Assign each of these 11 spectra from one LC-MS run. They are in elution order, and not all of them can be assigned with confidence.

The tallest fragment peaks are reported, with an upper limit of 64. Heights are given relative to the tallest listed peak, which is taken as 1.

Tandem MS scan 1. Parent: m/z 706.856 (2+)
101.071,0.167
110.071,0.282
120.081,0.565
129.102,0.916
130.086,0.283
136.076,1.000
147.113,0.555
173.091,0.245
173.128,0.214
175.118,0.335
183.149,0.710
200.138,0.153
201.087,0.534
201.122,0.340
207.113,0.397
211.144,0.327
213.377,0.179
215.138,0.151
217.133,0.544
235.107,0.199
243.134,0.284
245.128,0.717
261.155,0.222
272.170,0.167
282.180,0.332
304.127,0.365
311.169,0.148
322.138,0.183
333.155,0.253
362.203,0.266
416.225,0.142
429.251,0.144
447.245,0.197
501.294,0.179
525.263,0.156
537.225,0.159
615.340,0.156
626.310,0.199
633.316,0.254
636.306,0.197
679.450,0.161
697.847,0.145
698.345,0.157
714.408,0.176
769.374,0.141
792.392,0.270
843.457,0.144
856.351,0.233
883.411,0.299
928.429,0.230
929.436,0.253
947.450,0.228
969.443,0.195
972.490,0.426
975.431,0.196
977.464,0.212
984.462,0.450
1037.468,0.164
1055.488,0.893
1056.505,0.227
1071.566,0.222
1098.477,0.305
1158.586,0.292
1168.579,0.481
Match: FPIATNE(me)TYTNK
Reliability: 0.80
Runners-up: FPLATNE(me)TYTNK (0.05)
Peak assignments, taking the likeliest candidate: Imm-F 120.081 | y1-H2O 129.102 | y1-NH3 130.086 | Imm-Y 136.076 | y1 147.113 | a2 217.133 | b2 245.128 | y2 261.155 | int. PIA 282.180 | y3 362.203 | b4 429.251 | y4 525.263 | y5 626.310 | y11^2 633.316 | precursor-H2O^2 697.847 | precursor-NH3^2 698.345 | y6 769.374 | y7 883.411 | y8 984.462 | y9 1055.488 | y10 1168.579

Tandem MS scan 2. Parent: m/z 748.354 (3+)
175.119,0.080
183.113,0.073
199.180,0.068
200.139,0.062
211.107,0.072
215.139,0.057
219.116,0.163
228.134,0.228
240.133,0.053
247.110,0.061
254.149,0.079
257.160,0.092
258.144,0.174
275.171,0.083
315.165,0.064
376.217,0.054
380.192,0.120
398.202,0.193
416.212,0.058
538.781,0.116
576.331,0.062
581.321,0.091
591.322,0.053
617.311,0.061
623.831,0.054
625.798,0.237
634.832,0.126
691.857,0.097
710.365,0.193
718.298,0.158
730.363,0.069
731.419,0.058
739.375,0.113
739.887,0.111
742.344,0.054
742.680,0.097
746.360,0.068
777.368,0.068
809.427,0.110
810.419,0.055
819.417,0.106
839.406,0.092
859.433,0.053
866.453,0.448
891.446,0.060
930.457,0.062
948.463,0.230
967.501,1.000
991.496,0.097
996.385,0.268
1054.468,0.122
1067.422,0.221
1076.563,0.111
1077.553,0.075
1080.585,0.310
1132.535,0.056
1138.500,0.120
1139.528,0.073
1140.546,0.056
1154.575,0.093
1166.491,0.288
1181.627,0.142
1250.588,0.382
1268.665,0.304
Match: RDWMEYDAVKENETSIQK picked at isotope +1
Reliability: 0.90
Runners-up: none found
PTMs: none
Peak assignments: y2-H2O 257.160 | y2-NH3 258.144 | y2 275.171 | y9^2 538.781 | y5 576.331 | y11^2 623.831 | b5 718.298 | precursor-NH3^3 742.344 | precursor-NH3^3 M+1 742.680 | y7 819.417 | y8-H2O 930.457 | y8 948.463 | b7 996.385 | b8 1067.422 | y9 1076.563 | a9 1138.500 | b9 1166.491

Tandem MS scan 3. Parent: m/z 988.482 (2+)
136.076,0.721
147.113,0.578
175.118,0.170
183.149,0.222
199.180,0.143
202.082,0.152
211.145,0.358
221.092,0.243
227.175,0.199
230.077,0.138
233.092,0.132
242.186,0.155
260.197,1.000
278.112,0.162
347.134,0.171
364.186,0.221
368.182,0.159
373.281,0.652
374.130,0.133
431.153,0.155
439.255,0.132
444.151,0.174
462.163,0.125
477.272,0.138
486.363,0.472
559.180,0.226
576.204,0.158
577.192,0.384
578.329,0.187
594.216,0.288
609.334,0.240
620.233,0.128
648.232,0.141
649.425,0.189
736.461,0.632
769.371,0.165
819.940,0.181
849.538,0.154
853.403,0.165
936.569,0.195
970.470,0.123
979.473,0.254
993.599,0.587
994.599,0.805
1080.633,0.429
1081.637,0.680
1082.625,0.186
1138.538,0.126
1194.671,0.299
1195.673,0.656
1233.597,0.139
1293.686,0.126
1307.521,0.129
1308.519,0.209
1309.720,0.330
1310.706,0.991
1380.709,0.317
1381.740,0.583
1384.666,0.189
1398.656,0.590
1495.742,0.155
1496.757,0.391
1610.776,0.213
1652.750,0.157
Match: YGGSNDADNSGSISYLIIK picked at isotope +2
Reliability: 0.98
Runners-up: none found
PTMs: none
Peak assignments: Imm-Y 136.076 | y1 147.113 | int. LI-CO 199.180 | int. SN 202.082 | b2 221.092 | int. LI 227.175 | int. ND 230.077 | y2-H2O 242.186 | y2 260.197 | b3 278.112 | b4-H2O 347.134 | int. ISY 364.186 | y3 373.281 | int. GSND 374.130 | b5-NH3 462.163 | int. ISYL 477.272 | y4 486.363 | b6-H2O 576.204 | b6-NH3 577.192 | b6 594.216 | b7-NH3 648.232 | y5 649.425 | y6 736.461 | y7 849.538 | y8 936.569 | y9 993.599 | y9 M+1 994.599 | y10 1080.633 | y10 M+1 1081.637 | y11 1194.671 | y11 M+1 1195.673 | b14-H2O 1307.521 | b14-H2O M+1 1308.519 | y14 1495.742 | y14 M+1 1496.757

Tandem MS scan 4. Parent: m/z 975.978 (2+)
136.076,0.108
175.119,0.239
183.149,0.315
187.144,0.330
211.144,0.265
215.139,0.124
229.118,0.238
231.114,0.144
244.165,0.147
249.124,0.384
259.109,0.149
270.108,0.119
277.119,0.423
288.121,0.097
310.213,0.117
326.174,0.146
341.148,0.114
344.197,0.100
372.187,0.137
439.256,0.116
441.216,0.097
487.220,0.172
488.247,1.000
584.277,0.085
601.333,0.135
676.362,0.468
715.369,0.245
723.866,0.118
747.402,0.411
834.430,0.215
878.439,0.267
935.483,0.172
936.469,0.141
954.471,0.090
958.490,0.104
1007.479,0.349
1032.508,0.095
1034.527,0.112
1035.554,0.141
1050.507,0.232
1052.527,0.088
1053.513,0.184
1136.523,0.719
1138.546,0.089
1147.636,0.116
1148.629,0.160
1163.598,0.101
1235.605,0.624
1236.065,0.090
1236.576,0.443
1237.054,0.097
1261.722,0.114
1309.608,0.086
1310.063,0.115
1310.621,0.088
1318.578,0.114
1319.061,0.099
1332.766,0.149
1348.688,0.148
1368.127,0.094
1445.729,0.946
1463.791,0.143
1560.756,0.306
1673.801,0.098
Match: EFIDPIVEEYNIPSER picked at isotope +1
Reliability: 0.99
Runners-up: none found
PTMs: none
Peak assignments: Imm-Y 136.076 | y1 175.119 | int. PI-CO 183.149 | int. PI 211.144 | int. ID 229.118 | a2 249.124 | b2-H2O 259.109 | b2 277.119 | int. PIV 310.213 | int. IDP 326.174 | int. IDPI 439.256 | b4-H2O 487.220 | y4 488.247 | b5-H2O 584.277 | y5 601.333 | b6 715.369 | y7 878.439 | y8 1007.479 | y9 1136.523 | y11 1348.688 | y12 1445.729 | y13 1560.756

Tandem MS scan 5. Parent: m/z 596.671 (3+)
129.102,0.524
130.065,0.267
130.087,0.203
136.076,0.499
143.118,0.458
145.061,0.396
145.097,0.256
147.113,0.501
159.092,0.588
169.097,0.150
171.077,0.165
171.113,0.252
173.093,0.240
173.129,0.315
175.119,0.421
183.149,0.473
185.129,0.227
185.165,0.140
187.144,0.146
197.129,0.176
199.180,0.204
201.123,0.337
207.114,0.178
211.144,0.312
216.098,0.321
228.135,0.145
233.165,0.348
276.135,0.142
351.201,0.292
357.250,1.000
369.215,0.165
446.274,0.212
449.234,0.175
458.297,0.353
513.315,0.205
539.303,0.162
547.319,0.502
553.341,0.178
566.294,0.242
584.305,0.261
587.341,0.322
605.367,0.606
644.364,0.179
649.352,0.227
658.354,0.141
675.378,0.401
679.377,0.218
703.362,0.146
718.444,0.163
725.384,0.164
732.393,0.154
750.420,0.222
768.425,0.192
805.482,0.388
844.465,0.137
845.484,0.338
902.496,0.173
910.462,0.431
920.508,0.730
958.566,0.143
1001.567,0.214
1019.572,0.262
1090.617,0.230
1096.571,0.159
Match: SGAPLGTIAVDSIFTPIK picked at isotope +1
Reliability: 0.50
Runners-up: SGAPIGTIAVDSIFTPIK picked at isotope +1 (0.50)
Peak assignments, taking the likeliest candidate: y1-H2O 129.102 | y1-NH3 130.087 | b2 145.061 | y1 147.113 | b3 216.098 | y3 357.250 | int. PLGT 369.215 | y4 458.297 | b7-H2O 566.294 | b7 584.305 | y5 605.367 | y12-NH3^2 644.364 | b8-H2O 679.377 | y6 718.444 | b9-H2O 750.420 | b9 768.425 | y7 805.482 | y8-H2O 902.496 | y8 920.508 | y9-H2O 1001.567 | y9 1019.572 | y10 1090.617

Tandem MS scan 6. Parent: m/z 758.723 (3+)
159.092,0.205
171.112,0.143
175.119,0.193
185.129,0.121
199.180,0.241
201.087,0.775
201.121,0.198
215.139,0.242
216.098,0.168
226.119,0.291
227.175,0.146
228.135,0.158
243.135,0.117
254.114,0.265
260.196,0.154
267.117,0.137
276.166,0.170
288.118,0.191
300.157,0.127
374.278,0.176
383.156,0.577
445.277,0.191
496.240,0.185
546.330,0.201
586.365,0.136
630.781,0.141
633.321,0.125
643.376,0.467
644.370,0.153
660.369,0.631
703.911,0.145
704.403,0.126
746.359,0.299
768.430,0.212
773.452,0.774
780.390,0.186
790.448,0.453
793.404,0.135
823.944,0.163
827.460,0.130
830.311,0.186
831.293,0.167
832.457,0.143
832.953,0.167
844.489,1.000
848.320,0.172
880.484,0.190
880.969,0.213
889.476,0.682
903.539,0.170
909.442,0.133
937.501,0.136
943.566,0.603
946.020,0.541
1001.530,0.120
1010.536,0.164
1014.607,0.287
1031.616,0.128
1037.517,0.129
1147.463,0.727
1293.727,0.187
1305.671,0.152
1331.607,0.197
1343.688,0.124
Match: unassigned

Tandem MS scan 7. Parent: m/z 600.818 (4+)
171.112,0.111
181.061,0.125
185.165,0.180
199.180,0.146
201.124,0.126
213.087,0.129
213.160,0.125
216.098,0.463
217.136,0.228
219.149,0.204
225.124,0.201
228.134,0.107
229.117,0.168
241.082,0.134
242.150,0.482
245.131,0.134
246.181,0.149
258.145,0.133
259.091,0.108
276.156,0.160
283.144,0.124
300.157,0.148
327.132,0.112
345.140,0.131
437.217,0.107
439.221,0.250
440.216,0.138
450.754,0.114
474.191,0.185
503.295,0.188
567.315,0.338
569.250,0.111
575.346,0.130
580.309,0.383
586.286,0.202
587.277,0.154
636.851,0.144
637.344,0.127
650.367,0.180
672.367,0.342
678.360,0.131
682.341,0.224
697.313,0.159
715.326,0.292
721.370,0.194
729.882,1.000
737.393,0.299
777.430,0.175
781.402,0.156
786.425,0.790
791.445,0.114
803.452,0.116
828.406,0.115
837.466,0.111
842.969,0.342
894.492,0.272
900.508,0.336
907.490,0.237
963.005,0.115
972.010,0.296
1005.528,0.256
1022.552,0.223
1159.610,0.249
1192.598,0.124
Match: QLESQAVALNENQKELTTINR picked at isotope +1
Reliability: 0.20
Runners-up: QLESQ(deam)AVALNENQKELTTINR (0.05)
Peak assignments, taking the likeliest candidate: b2-NH3 225.124 | b2 242.150 | b4-H2O 440.216 | y4 503.295 | b5-NH3 569.250 | b5 586.286 | y12-H2O^2 721.370 | y16^2 907.490 | y17-NH3^2 963.005

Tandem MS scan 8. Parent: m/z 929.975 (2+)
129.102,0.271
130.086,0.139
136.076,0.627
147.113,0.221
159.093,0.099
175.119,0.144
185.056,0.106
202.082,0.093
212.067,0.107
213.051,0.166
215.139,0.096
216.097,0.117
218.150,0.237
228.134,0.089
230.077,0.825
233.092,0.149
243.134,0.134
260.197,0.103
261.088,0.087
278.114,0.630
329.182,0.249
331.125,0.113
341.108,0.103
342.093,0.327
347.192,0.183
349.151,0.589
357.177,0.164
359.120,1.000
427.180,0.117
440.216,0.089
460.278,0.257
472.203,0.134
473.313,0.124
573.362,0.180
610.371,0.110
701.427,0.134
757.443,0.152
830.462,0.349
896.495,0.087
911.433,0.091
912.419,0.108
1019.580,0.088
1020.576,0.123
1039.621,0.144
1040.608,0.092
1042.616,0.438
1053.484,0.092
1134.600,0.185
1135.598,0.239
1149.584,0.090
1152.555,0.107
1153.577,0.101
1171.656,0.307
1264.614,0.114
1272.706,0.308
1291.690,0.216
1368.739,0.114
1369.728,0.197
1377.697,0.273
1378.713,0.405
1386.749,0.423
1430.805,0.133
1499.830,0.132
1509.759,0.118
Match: DNELNTEIVEQLLEAK picked at isotope +1
Reliability: 0.99
Runners-up: none found
PTMs: none
Peak assignments: y1-H2O 129.102 | y1-NH3 130.086 | y1 147.113 | a2 202.082 | b2-H2O 212.067 | b2-NH3 213.051 | int. EL-CO 215.139 | int. NT 216.097 | y2 218.150 | int. LN 228.134 | b2 230.077 | int. EL 243.134 | y3-H2O 329.182 | a3 331.125 | b3-H2O 341.108 | b3-NH3 342.093 | y3 347.192 | int. NEL 357.177 | b3 359.120 | y4 460.278 | b4 472.203 | y5 573.362 | y7 830.462 | y9 1042.616 | y10 1171.656 | y11 1272.706 | y12-H2O 1368.739 | y12-NH3 1369.728 | y12 1386.749 | y13 1499.830

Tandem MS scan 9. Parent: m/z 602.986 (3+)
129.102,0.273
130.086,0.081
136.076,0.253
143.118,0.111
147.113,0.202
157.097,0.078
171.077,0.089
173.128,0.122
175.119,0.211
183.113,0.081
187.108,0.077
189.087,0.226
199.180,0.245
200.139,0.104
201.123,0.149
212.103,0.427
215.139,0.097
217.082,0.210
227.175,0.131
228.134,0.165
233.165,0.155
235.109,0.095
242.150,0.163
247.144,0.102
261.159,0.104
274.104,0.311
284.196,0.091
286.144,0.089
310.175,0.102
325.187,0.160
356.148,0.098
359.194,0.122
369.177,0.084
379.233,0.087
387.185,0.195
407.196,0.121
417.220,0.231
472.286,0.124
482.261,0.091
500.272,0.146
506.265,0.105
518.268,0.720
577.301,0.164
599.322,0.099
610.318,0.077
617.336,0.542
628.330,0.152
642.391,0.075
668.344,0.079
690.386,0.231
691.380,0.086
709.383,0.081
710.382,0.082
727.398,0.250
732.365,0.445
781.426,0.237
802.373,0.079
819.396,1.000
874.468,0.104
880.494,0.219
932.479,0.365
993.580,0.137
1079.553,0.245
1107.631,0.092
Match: SEGLIQVFLSDVTNQR picked at isotope +1
Reliability: 0.99
Runners-up: none found
PTMs: none
Peak assignments: int. LS-CO 173.128 | y1 175.119 | int. LS-H2O 183.113 | a2 189.087 | int. LI-CO 199.180 | int. QV-CO 200.139 | int. LS 201.123 | b2 217.082 | int. LI 227.175 | int. QV 228.134 | int. FL-CO 233.165 | int. IQ 242.150 | int. VF 247.144 | int. FL 261.159 | b3 274.104 | int. GLI 284.196 | a4 359.194 | b4-H2O 369.177 | b4 387.185 | y3 417.220 | b5-H2O 482.261 | b5 500.272 | y4 518.268 | y5-H2O 599.322 | b6-H2O 610.318 | y5 617.336 | b6 628.330 | b7-H2O 709.383 | y12^2 710.382 | b7 727.398 | y6 732.365 | y7-NH3 802.373 | y7 819.396 | b8 874.468 | y8 932.479 | y9 1079.553

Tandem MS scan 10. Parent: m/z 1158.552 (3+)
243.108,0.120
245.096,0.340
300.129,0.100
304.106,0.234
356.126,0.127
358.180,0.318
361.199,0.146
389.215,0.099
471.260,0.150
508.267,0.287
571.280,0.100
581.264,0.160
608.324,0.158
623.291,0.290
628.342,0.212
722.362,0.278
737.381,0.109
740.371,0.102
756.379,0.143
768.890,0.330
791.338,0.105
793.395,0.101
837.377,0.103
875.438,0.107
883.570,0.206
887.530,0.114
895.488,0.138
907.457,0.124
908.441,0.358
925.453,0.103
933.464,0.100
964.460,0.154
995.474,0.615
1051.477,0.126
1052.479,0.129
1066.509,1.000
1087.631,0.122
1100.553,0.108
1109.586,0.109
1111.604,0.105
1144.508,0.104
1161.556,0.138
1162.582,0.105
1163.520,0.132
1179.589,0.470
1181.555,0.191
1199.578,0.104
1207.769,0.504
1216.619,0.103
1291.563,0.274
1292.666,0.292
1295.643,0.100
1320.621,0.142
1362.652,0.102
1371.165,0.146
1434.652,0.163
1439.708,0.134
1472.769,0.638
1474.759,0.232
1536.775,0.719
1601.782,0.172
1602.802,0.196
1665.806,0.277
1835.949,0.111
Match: FDDNSFGEVGLGVGGGGAGIEPM(ox)LLASWVDFWR picked at isotope +2
Reliability: 0.85
Runners-up: none found
PTMs: oxidation on M23
Peak assignments: int. GGGA 243.108 | b2-H2O 245.096 | int. PM(ox)L 358.180 | y2 361.199 | int. PM(ox)LL 471.260 | y3 508.267 | y4 623.291 | y5 722.362 | y12^2 768.890 | y6 908.441 | y7 995.474 | y8 1066.509 | y9-NH3 1162.582 | b11-H2O 1163.520 | y9 1179.589 | y10 1292.666 | y11 1439.708 | y12-CH4SO 1472.769 | y12 1536.775 | y13 1665.806

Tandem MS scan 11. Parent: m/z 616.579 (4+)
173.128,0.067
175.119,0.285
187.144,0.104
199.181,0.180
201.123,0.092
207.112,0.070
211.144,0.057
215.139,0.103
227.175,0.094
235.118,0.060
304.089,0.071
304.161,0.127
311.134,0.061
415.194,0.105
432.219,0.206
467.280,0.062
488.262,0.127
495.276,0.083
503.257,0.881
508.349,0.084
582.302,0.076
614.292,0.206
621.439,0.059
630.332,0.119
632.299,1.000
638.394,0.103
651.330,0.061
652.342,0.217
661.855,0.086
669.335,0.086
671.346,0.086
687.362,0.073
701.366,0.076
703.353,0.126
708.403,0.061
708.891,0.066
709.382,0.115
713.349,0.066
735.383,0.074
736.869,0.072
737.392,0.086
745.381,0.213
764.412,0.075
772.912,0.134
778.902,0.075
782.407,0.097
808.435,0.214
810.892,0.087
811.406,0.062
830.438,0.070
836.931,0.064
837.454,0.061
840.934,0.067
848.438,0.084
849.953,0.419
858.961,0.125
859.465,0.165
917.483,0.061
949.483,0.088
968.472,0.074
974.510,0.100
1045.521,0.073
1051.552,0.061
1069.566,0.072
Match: LLMHSSISLSPHIGAATLEAQER picked at isotope +2
Reliability: 0.98
Runners-up: none found
PTMs: none
Peak assignments: int. SI-CO 173.128 | y1 175.119 | int. TL-CO 187.144 | a2 199.181 | int. SI 201.123 | int. TL 215.139 | b2 227.175 | int. PH 235.118 | y2 304.161 | y3-NH3 415.194 | y3 432.219 | a4 467.280 | b4 495.276 | y4 503.257 | b5 582.302 | y5-H2O 614.292 | y5 632.299 | b6-H2O 651.330 | b12^2 652.342 | b6 669.335 | b13^2 708.891 | b14^2 737.392 | y6 745.381 | b7-H2O 764.412 | b15^2 772.912 | b7 782.407 | b16^2 808.435 | b17-H2O^2 849.953 | b17^2 858.961 | b17^2 M+1 859.465 | y8 917.483 | y10 1045.521 | b10-H2O 1051.552 | b10 1069.566

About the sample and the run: Sample species: Maribacter sp. MAR_2009_72. Sample details: strain: MAR_2009_72 (DSM 29384); material: cells; medium: HaHa_100V with 0.3 g/L casamino acids; treatment: galactose; dose: 2 g/L; time: harvest at OD600 0.25. Peptides were produced with trypsin as the protease. Fragmentation: HCD; instrument: Q Exactive HF.